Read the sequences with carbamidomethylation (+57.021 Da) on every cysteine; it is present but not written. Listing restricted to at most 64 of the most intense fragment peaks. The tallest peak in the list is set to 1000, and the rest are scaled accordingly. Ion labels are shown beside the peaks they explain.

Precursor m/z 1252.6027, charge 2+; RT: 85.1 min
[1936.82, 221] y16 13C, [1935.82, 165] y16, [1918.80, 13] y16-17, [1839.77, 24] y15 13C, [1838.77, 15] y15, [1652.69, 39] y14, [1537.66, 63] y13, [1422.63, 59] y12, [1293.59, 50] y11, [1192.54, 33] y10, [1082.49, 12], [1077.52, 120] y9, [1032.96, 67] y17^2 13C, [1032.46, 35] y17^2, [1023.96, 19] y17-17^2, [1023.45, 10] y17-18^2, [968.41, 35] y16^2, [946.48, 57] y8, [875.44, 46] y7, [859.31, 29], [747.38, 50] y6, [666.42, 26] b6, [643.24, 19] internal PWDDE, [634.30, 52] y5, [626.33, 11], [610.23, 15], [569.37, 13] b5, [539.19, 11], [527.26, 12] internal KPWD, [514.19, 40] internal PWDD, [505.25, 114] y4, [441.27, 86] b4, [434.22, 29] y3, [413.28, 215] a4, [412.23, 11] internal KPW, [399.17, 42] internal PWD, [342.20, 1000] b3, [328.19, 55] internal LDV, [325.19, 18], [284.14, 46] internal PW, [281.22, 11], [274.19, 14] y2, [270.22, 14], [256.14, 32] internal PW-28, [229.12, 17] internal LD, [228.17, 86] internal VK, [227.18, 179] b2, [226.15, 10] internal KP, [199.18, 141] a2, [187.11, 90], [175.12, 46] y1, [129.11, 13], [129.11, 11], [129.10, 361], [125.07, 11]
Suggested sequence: LLDVKPWDDETDMAQLEACVR
Match probability: 0.99
Mods: only the fixed ones
Elemental formula: C107H170N28O37S2
Calculated monoisotopic mass: 2503.1723 Da
Error: +7.4 ppm
Share of listed intensity explained: 85%
Backbone bonds with an ion: 19 of 20
Protein match: Elongation factor 1-delta (EEF1D, P29692)
Measured neutral mass: 2503.191 Da

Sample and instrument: The sample comes from Homo sapiens. Sample details: clinical group: histologically normal; time: fetal; material: liver; extract: basic reversed-phase peptide fractionation; method: basic reversed-phase fractionation, LTQ Orbitrap Elite; fraction: 35. Fragmentation technique: HCD.